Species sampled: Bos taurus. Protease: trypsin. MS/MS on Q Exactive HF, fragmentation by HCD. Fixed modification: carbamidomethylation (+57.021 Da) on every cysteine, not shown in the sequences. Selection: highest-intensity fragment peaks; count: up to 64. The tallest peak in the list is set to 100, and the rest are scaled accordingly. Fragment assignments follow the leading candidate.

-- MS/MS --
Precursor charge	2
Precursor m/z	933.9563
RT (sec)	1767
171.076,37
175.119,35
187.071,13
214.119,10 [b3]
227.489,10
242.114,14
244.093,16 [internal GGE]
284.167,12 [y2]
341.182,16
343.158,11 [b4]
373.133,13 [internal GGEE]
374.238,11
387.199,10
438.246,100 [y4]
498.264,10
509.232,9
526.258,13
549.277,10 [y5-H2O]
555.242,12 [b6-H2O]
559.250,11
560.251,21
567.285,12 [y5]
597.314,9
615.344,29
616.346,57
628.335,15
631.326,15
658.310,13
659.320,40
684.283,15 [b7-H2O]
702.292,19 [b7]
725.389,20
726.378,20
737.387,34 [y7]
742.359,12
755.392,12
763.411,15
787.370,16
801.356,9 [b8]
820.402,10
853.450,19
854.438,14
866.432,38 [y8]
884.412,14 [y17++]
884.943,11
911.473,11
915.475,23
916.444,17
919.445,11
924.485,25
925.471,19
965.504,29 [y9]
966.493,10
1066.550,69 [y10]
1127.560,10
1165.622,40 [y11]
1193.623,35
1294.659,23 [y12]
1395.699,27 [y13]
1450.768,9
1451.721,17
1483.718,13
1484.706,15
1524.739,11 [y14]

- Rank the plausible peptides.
  VGGEETEVTVEGLEPGHK - secure, 99%

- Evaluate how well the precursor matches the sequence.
  Since the calculated m/z is 933.9576, the error works out to -1.4 ppm.

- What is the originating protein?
  Tenascin XB (TNXB, A0AAA9RSG2), residues 2661 to 2678; number of other genes with the same peptide: 1.

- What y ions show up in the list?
  y2, y4, y5, y7, y8, y9, y10, y11, y12, y13, y14 and y17.

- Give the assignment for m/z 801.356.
  Ion b8 is the peak at m/z 801.356: the first 8 residues (VGGEETEV), charge 1+.